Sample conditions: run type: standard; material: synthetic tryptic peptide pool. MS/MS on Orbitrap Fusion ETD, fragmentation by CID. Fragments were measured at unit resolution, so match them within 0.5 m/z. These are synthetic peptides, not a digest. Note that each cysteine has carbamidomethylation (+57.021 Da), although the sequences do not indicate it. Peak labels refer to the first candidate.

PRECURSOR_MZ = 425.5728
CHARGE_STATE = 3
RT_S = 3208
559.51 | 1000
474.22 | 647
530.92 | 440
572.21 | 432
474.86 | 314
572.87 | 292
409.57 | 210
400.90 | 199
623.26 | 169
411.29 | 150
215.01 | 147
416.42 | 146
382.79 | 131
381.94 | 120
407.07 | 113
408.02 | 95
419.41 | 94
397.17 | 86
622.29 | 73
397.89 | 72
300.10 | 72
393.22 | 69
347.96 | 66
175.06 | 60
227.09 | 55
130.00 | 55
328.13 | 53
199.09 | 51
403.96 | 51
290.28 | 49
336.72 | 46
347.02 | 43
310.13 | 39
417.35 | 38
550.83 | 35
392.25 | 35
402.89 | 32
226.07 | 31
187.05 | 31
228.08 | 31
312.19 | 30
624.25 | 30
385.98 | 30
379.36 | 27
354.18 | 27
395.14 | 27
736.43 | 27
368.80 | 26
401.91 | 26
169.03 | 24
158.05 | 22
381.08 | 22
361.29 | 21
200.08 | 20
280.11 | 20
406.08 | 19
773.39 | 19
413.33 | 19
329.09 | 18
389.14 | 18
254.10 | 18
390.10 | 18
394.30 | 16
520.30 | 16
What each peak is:
559.51  y9^2 or y4
474.22  y7^2
530.92  y8^2
400.90  y6^2
215.01  b2
300.10  a3
175.06  y1
130.00  a1
328.13  b3
336.72  y5^2
310.13  b3-H2O
187.05  a2
Likeliest peptide: (+26)-MGIFQLLRDR [40%]